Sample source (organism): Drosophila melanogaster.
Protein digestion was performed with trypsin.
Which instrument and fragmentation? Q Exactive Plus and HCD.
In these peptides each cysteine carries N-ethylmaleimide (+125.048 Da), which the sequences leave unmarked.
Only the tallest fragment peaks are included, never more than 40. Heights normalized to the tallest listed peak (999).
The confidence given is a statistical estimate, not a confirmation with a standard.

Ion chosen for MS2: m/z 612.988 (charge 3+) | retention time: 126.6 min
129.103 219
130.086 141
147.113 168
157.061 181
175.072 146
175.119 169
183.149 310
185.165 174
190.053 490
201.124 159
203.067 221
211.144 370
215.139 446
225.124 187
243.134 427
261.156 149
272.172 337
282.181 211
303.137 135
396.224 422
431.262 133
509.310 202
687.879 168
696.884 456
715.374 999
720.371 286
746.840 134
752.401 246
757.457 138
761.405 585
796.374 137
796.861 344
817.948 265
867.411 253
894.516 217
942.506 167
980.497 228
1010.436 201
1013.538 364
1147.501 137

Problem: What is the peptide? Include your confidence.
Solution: SDLEEQQLHLNVGLNK
Confidence: 0.99

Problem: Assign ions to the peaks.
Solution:
  147.113 y1
  261.156 y2
  431.262 y4
  757.457 y7
  894.516 y8
  696.884 y12++
  761.405 y13++
  817.948 y14++
  203.067 b2
  129.103 y1-H2O
  130.086 y1-NH3
  687.879 y12-H2O++
  752.401 y13-H2O++
  175.072 a2

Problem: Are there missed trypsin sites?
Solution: None were missed.